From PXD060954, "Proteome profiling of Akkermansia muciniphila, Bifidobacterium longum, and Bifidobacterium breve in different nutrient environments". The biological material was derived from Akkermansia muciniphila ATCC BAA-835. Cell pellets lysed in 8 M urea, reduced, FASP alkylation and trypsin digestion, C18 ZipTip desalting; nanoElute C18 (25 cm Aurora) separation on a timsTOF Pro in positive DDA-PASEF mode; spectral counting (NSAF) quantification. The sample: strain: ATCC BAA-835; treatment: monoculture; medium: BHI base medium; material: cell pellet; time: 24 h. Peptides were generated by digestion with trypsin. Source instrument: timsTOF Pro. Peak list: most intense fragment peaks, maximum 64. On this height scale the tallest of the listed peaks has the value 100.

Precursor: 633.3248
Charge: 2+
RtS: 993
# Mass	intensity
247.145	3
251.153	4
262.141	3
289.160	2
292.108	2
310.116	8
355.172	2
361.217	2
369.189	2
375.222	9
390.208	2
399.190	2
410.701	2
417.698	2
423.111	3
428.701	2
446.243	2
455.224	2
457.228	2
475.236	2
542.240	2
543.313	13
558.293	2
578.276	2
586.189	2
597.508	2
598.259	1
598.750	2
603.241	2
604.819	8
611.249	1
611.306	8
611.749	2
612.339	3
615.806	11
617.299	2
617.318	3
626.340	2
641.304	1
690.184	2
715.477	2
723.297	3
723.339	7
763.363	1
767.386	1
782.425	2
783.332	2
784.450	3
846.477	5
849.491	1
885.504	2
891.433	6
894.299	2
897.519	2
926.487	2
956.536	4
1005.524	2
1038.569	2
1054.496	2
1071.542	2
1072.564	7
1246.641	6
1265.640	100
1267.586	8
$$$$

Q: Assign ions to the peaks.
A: y2 +DK (262.14) | y3 +I (375.22) | y5 +PA (543.31) | y7 +LQ (784.45) | y8 +T (885.50) | y9 +A (956.54) | y11++ +HD (604.82) | b3 +GHD (310.12) | b7 (723.34) | b8++ +P (410.70) | b9 +A (891.43) | b3-H2O (292.11) | parent (1265.64)

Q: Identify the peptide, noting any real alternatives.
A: GHDATLQPAIDK
Certainty: 99%
Could also be: none in contention

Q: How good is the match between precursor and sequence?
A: The theoretical m/z is 633.3279, which gives an error of -4.8 ppm.

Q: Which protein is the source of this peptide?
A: Enolase (eno_2, A0A6N2VIF9), residues 85 to 96 (shared; other genes: 1).